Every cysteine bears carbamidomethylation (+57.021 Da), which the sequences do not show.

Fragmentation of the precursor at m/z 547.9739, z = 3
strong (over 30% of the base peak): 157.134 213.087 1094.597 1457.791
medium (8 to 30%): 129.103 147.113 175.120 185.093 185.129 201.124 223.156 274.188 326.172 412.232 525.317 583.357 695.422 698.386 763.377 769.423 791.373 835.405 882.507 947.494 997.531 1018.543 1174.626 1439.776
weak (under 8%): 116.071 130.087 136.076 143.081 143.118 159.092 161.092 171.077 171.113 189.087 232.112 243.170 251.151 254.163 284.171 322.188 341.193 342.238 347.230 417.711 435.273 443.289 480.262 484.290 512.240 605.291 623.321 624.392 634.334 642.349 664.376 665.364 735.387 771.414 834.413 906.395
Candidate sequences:
  ALPRPEPGEAVLAGHK - 0.99
Modified residues: none
Elemental formula: C73H120N22O21
Precursor mass error: +0.0 ppm
Matched intensity: 36%
Bonds covered: 9 of 15
Protein: NADH-quinone oxidoreductase (nqo5, A0ABY3Z3B9)
Organism: Streptomyces rimosus
Order taken from the database: A1-L2, P3-E6, P7-E9
Annotation: 129.103 [y(1)-H2O] | 130.087 [y(1)-NH3] | 147.113 [y(1)] | 157.134 [a(2)] | 185.129 [b(2)] | 284.171 [y(2)] | 341.193 [y(3)] | 412.232 [y(4)] | 525.317 [y(5)] | 624.392 [y(6)] | 634.334 [int. PRPEPG] | 664.376 [b(6)] | 695.422 [y(7)] | 947.494 [b(9)] | 1018.543 [b(10)] | 1439.776 [y(14)-H2O] | 1457.791 [y(14)]

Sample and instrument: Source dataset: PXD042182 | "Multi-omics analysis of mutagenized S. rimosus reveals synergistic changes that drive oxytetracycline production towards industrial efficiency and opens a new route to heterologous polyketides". The sample material stems from Streptomyces rimosus subsp. rimosus. Glass-bead lysis in ammonium bicarbonate, trifluoroethanol, DTT/iodoacetamide, trypsin digestion, SepPak cleanup; nanoLC C18 67 min gradient on Q Exactive Plus, data-dependent top 10 HCD; MaxQuant label-free quantification. Sample details: material: cells. The protease here was trypsin. Peaks come from MaxQuant's processed lists, in which most multiply charged fragments are given as 1+.